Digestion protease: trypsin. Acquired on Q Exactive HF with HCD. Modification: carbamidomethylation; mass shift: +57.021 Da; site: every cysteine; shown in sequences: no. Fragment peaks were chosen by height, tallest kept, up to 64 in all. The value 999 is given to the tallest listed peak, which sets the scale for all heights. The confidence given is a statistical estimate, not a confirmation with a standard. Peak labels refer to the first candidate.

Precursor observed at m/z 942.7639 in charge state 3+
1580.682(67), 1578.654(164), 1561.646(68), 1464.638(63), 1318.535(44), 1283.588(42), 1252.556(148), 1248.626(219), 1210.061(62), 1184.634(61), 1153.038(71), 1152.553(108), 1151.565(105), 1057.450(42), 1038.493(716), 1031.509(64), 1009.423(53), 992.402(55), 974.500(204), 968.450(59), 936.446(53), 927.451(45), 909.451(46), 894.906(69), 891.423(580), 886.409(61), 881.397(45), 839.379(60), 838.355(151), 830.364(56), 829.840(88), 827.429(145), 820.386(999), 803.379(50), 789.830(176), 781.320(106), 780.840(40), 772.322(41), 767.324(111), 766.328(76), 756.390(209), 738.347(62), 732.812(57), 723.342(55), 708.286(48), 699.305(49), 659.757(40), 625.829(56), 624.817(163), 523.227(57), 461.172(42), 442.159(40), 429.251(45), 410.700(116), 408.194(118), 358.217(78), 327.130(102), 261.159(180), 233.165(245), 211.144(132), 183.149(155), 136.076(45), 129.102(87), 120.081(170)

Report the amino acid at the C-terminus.
K, that is, lysine.

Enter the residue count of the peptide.
Residues: 24.

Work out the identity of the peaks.
723.342 (y6), 820.386 (y7), 410.700 (y7++), 891.423 (y8), 1038.493 (y9), 1151.565 (y10), 1248.626 (y11), 624.817 (y11++), 909.451 (y16++), 1152.553 (y20++), 1210.061 (y21++), 261.159 (b2), 408.194 (b3), 523.227 (b4), 766.328 (b6), 1009.423 (b8), 1252.556 (b10), 1464.638 (b12), 732.812 (b12++), 1578.654 (b13), 789.830 (b13++), 838.355 (b14++), 894.906 (b15++), 968.450 (b16++), 1283.588 (b22++), 129.102 (y1-H2O), 756.390 (y7-CH4SO), 803.379 (y7-NH3), 827.429 (y8-CH4SO), 974.500 (y9-CH4SO), 1184.634 (y11-CH4SO), 992.402 (b8-NH3), 1561.646 (b13-NH3), 780.840 (b13-H2O++), 781.320 (b13-NH3++), 829.840 (b14-NH3++), 233.165 (a2), 183.149 (int PL-CO), 211.144 (int PL), 327.130 (int PDN), 358.217 (int PLF), 429.251 (int PLFA), 442.159 (int DPDN), 461.172 (int PSEM[Oxidation]), 120.081 (immonium F)

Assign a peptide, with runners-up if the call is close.
FIM[Oxidation]DGWNEKDPDNPLFAPSEM[Oxidation]VNK
Assignment confidence: 99%
Other possibilities: none

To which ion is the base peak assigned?
m/z 820.386 is labelled y7, which refers to the last 7 residues (PSEMVNK), charge 1+.

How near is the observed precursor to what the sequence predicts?
m/z (calc) = 942.7632; error = +0.8 ppm.